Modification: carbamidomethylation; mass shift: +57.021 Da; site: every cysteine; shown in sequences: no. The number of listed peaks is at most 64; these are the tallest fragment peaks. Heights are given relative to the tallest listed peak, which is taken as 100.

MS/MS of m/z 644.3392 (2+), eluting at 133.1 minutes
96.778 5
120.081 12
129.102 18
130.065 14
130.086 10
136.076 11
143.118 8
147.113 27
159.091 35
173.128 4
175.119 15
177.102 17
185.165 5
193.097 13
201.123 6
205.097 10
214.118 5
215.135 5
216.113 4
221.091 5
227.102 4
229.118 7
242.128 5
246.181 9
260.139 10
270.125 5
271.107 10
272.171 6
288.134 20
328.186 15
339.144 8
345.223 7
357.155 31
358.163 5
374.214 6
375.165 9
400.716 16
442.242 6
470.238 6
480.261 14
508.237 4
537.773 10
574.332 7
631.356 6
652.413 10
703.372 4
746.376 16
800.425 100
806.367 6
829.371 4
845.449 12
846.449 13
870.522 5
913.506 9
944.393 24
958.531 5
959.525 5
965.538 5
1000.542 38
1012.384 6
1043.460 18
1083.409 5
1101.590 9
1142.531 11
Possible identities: {"WTSLPESIAQR": "confident, 99%"}
Molecular formula: C57H90N16O18
Precursor mass error: +1.5 ppm
Intensity explained: 44%
Precursor neutral mass: 1286.664 Da
Assigned peaks: y(1) at 175.119 | y(3) at 374.214 | y(5) at 574.332 | y(6) at 703.372 | y(7) at 800.425 | y(7)++ at 400.716 | y(8) at 913.506 | y(9) at 1000.542 | y(10) at 1101.590 | b(2) at 288.134 | b(3) at 375.165 | b(2)-H2O at 270.125 | b(3)-H2O at 357.155 | b(4)-H2O at 470.238 | a(2) at 260.139 | internal-SL-CO at 173.128 | internal-SL at 201.123 | internal-PE at 227.102 | imm(W) at 159.091

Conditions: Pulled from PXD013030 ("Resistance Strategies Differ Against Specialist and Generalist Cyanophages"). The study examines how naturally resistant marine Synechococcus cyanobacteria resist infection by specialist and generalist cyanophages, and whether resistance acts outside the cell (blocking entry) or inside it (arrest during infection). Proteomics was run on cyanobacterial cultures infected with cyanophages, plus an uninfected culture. Sample details: organism: Synechococcus; treatment: cyanophage infection. The enzyme used for digestion was trypsin. Acquired on Q Exactive with HCD.